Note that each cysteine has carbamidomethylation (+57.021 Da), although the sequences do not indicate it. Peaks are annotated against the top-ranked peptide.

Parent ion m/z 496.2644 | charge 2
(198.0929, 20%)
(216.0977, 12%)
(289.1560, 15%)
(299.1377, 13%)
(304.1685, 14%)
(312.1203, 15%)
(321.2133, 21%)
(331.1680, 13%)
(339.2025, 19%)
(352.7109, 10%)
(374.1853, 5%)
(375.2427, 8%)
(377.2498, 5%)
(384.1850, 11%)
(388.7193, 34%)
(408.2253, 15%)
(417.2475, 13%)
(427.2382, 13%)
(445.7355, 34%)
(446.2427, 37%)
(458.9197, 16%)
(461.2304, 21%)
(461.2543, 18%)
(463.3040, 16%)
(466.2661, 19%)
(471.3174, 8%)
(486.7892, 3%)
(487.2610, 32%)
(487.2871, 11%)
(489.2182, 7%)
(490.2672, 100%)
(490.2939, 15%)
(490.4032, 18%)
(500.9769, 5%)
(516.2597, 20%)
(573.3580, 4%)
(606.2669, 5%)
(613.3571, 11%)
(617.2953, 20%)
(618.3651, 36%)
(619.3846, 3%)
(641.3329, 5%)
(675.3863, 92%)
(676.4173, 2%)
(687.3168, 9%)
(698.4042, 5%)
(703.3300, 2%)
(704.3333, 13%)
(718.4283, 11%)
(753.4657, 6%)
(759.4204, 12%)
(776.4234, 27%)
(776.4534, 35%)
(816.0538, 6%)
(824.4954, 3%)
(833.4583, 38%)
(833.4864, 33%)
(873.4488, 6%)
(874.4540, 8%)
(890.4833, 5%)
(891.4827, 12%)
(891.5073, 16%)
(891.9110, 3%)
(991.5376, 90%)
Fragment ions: y3 +SLR at 375.2427 | y4 +D at 490.2672 | y5 +K at 618.3651 | y6 +G at 675.3863 | y7 +T at 776.4234 | y7^2+ at 388.7193 | y8 +G at 833.4583 | y9 +G at 890.4833 | y9^2+ at 445.7355 | b3 +TGG at 216.0977 | b7 at 617.2953 | b8 +S at 704.3333 | y7-NH3 at 759.4204 | y8-H2O^2+ at 408.2253 | y9-NH3 at 873.4488 | b3-H2O at 198.0929 | b4-H2O at 299.1377 | precursor-H2O^2+ at 487.2610
Shortlist:
  TGGTGKDSLR: 99%
Bond coverage: 8 of 9
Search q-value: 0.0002
Order taken from the database: L9-R10

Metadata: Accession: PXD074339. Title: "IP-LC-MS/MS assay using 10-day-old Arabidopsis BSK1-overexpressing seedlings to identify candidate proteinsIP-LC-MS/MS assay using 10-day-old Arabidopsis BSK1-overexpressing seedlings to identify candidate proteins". The sample comes from Arabidopsis thaliana. Experimental condition: material: seedlings; time: 10 days; extract: anti-GFP immunoprecipitation. Cleavage enzyme: trypsin. Fragmentation: CID; instrument: timsTOF Pro.